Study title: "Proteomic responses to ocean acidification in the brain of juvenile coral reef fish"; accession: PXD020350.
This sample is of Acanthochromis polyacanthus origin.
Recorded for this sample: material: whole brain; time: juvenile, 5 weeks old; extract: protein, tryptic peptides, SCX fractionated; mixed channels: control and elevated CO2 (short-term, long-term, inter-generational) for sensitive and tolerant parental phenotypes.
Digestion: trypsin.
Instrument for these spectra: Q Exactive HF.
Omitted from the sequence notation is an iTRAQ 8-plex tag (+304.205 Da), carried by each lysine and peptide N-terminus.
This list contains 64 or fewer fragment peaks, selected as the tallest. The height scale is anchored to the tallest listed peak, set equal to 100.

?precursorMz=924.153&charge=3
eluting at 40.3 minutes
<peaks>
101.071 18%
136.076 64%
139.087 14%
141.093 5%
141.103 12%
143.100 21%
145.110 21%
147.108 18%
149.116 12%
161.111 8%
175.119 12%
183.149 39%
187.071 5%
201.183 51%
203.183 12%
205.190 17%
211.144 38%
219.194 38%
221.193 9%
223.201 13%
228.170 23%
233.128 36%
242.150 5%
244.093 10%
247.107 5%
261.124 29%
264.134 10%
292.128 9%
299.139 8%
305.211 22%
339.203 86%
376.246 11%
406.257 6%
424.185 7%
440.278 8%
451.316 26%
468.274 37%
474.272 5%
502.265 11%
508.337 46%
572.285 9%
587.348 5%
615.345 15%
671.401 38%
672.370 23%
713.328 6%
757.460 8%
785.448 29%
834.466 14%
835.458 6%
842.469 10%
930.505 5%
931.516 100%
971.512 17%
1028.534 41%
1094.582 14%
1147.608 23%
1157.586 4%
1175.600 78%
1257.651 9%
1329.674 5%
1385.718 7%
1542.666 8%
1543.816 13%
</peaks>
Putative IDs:
- YFGIGEGFPLQYYPYYGK	0.99
Mods: only the fixed ones
Monoisotopic mass: 2769.4304 Da
Intensity explained: 71%
Bonds covered: 16 of 17
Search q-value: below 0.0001
From protein: Sodium/potassium-transporting ATPase subunit beta (A0A3Q1G5Z4)
Residues: 229-246
Observed mass: 2769.437 Da
Stretches of unproven order: P9-L10
Fragment assignments: 101.071 imm Q, 136.076 imm Y, 183.149 int PL-CO, 187.071 int GE, 211.144 int PL, 233.128 int YP-CO, 242.150 int LQ, 244.093 int GEG, 261.124 int YP, 264.134 int QY-CO, 292.128 int QY, 305.211 intact tag, 339.203 int PLQ, 424.185 int YYP, 440.278 a1, 451.316 y1, 468.274 b1, 502.265 int PLQY, 508.337 y2, 587.348 a2, 615.345 b2, 671.401 y3, 672.370 b3, 785.448 b4, 834.466 y4, 842.469 b5, 931.516 y5, 971.512 b6, 1028.534 b7, 1094.582 y6, 1147.608 a8, 1157.586 b8-H2O, 1175.600 b8, 1257.651 y7, 1385.718 b10